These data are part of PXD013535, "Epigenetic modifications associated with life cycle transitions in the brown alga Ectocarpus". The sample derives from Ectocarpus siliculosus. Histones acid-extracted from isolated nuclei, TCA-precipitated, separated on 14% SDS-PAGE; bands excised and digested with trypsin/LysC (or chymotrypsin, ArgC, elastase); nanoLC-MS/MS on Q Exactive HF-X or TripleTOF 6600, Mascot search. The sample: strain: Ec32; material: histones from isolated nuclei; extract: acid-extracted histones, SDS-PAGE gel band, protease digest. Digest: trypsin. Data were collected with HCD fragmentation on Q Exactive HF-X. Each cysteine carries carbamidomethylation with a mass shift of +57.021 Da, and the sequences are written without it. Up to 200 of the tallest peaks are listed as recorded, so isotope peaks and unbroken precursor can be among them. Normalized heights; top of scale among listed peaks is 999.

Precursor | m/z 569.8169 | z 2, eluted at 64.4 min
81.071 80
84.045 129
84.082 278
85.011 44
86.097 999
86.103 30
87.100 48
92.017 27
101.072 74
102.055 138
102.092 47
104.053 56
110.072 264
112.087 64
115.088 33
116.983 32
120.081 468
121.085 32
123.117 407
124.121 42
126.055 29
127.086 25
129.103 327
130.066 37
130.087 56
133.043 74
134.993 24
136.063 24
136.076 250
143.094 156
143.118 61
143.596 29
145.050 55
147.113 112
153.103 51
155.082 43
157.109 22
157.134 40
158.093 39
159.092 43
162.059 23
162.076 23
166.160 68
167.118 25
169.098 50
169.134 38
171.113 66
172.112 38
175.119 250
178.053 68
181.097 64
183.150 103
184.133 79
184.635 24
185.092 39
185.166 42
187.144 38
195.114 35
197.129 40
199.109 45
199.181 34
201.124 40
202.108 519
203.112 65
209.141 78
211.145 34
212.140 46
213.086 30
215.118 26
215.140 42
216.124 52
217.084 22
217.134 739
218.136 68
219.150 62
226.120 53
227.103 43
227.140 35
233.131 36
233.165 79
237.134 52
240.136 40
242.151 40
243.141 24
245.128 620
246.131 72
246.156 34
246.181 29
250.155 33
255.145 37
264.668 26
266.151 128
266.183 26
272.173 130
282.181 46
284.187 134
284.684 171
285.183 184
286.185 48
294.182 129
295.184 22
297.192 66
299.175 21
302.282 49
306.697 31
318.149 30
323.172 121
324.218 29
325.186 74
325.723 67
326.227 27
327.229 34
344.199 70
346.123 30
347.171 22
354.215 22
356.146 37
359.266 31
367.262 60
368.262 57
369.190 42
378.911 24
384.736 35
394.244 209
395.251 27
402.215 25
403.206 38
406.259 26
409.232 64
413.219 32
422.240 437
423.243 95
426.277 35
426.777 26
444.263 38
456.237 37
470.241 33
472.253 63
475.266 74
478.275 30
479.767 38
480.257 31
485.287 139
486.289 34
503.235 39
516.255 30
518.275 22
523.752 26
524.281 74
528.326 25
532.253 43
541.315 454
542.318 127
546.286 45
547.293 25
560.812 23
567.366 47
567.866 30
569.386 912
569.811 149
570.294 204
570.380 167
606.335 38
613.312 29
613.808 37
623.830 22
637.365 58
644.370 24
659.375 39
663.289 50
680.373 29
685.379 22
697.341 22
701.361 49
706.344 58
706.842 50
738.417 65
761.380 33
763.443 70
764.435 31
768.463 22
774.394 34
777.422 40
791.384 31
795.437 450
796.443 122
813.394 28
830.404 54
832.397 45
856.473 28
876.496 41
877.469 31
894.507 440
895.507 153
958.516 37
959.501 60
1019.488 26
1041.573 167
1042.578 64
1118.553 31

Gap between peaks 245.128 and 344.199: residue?
The spacing of 99.071 matches valine (V), whose residue mass is 99.068.

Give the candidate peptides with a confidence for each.
1. PFVGTLTFTR, 0.99

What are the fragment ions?
86.097,Imm-L/I
217.134,a2
245.128,b2
120.081,Imm-F
795.437,y7
894.507,y8
175.119,y1
1041.573,y9
895.507,y8 isotope
796.443,y7 isotope
524.281,y4
246.131,b2 isotope
344.199,b3
218.136,a2 isotope
738.417,y6
1042.578,y9 isotope
112.087,Imm-R-17
637.365,y5
87.100,Imm-L/I isotope
876.496,y8-18
777.422,y7-18
158.093,y1-17
121.085,Imm-F isotope
877.469,y8-17
560.812,parent-18^2
157.109,y1-18

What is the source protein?
Elongation factor G, mitochondrial (PEFG, D8LFY4), residues 393 to 402.

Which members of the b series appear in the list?
b2 and b3.

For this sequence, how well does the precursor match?
+0.9 ppm, based on a calculated m/z of 569.8164.

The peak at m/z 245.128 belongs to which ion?
mz=245.128; ion=b2; description=the first 2 residues (PF), charge 1+